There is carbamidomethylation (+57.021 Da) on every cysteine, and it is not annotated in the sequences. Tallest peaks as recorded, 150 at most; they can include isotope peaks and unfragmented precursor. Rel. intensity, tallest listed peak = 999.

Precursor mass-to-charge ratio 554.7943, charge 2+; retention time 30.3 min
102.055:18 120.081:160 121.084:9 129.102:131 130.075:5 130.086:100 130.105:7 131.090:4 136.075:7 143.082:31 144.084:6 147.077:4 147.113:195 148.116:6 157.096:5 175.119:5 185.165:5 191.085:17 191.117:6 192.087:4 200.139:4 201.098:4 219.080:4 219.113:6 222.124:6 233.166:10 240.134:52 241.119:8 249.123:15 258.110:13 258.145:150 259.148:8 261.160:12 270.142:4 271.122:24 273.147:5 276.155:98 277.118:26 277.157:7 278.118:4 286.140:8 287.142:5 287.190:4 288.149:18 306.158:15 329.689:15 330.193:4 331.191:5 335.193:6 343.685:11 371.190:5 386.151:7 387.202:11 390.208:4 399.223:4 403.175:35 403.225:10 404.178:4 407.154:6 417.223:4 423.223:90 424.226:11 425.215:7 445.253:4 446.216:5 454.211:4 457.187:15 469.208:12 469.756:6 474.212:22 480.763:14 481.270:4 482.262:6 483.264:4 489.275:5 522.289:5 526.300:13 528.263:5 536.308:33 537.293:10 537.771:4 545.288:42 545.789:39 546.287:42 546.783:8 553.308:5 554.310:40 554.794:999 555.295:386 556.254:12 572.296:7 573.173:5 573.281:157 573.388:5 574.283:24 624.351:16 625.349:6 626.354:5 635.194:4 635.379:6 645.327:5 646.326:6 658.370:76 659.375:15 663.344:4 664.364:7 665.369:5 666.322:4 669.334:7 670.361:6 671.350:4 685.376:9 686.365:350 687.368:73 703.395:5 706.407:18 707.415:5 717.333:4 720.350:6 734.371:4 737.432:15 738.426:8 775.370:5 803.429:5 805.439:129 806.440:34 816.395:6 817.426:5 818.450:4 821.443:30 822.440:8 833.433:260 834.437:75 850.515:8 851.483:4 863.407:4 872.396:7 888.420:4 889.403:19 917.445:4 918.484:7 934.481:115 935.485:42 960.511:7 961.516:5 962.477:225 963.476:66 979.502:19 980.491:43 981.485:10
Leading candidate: MRDAVLFEK (99%)
Chemical formula: C49H81N13O14S
Calculated monoisotopic mass: 1107.5747 Da
Error: -0.6 ppm
Share of listed intensity explained: 85%
What each peak is:
- 102.055: Imm-E
- 120.081: Imm-F
- 121.084: Imm-F iso1
- 129.102: y1-H2O
- 130.086: y1-NH3
- 130.105: y1-H2O iso1
- 131.090: y1-NH3 iso1
- 147.113: y1
- 148.116: y1 iso1
- 233.166: LF-CO internal
- 249.123: FE-CO internal
- 258.145: y2-H2O
- 259.148: y2-H2O iso1
- 261.160: LF internal
- 271.122: b2-NH3
- 276.155: y2
- 277.118: FE internal
- 277.157: y2 iso1
- 278.118: FE internal iso1
- 286.140: DAV internal
- 288.149: b2
- 343.685: b6^2
- 386.151: b3-NH3
- 399.223: DAVL internal
- 403.175: b3
- 404.178: b3 iso1
- 417.223: b7^2
- 423.223: y3
- 424.226: y3 iso1
- 446.216: a4
- 457.187: b4-NH3
- 474.212: b4
- 480.763: y8-NH3^2
- 489.275: y8^2
- 536.308: y4
- 545.288: a5
- 554.794: prec^2
- 555.295: prec^2 iso1
- 573.281: b5
- 574.283: b5 iso1
- 635.379: y5
- 658.370: a6
- 659.375: a6 iso1
- 669.334: b6-NH3
- 686.365: b6
- 687.368: b6 iso1
- 706.407: y6
- 707.415: y6 iso1
- 803.429: y7-H2O
- 805.439: a7
- 806.440: a7 iso1
- 821.443: y7
- 822.440: y7 iso1
- 833.433: b7
- 834.437: b7 iso1
- 934.481: a8
- 935.485: a8 iso1
- 960.511: y8-NH3
- 961.516: y8-NH3 iso1
- 962.477: b8
- 963.476: b8 iso1

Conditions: Experimental condition: run type: standard. The data were collected using HCD fragmentation. The peptides are synthetic standards.